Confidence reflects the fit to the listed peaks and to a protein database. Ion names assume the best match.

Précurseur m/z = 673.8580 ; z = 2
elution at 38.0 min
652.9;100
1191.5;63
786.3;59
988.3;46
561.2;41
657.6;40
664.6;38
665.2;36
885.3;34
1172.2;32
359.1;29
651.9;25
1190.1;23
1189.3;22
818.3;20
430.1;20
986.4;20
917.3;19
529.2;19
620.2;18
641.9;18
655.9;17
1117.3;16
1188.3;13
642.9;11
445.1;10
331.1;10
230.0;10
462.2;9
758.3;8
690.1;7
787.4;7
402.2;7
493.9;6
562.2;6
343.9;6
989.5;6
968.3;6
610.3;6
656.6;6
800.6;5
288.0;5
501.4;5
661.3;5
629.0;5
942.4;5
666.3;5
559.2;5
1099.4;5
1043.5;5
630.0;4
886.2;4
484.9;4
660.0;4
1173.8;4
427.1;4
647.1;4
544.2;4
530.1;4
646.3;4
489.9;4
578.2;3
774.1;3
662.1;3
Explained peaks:
a1: 331.1
b1: 359.1
a2: 402.2
b2: 430.1
y4-NH3: 445.1
y4: 462.2
b3: 529.2
b3 isotope: 530.1
y5-NH3: 544.2
y5: 561.2
y5 isotope: 562.2
prec-H2O++: 664.6
y6: 690.1
a5: 758.3
b5: 786.3
b5 isotope: 787.4
y7: 818.3
b6: 885.3
b6 isotope: 886.2
y8: 917.3
b7: 986.4
y9: 988.3
b8: 1043.5
Leading candidate: [TMT6plex]-EAVQEVTGER
Match confidence: 0.99
Runners-up: -
Monoisotopic mass: 1345.7040 Da
Precursor error: -1.9 ppm
Intensity explained: 43%
Cleavage: one end was not made by the enzyme

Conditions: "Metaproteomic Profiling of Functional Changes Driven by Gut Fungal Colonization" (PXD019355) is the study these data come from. Material from Mus musculus was analysed. Sample details: material: jejunal tissue. Enzyme used for proteolysis: trypsin. MS instrument: Orbitrap Fusion Lumos | fragmentation: CID. Fragment tolerance: 0.5 m/z.